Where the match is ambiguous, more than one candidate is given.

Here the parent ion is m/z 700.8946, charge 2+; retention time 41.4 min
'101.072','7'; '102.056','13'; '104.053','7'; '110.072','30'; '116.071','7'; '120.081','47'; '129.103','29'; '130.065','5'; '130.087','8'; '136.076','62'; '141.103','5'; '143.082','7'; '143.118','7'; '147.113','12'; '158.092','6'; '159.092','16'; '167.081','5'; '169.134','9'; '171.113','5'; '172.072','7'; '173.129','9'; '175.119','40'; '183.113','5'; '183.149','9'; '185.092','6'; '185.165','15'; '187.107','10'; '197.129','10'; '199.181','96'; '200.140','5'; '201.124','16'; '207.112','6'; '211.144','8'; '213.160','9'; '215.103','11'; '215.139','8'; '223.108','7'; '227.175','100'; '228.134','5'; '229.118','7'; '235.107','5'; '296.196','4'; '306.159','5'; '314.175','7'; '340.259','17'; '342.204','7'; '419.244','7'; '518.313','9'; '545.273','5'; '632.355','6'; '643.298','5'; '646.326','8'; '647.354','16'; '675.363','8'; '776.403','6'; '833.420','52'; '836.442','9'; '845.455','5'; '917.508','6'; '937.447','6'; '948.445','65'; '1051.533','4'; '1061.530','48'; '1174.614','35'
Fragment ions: y1 +R = 175.119, y2 +M = 306.159, y3 +L = 419.244, y4 +V = 518.313, y5 +E = 647.354, y6 +E = 776.403, y7 +G = 833.420, y8 +D = 948.445, y9 +L = 1061.530, y10 +L = 1174.614, b2 +IL = 227.175, b3 +L = 340.259, y1-NH3 = 158.092, a2 = 199.181, internal VL-CO = 185.165, internal LD-CO = 201.124, internal VL = 213.160, internal LD = 229.118, internal LLD = 342.204, immonium E = 102.056, immonium M = 104.053
Match: ILLLDGEEVLMR - 99%
Elemental formula: C62H109N15O19S
Calculated mass: 1399.7745 Da
Backbone bonds with an ion: 10 of 11
Precursor neutral mass: 1399.775 Da
Residues whose order the peaks leave open: none

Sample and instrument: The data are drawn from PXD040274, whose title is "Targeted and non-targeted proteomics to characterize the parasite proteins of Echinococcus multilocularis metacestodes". The analysed material came from Echinococcus multilocularis. Sample conditions: material: metacestode vesicle tissue; method: nanoLC C18, Q Exactive, data-dependent label-free. Enzymatic digestion was performed using trypsin. Fragmentation by HCD.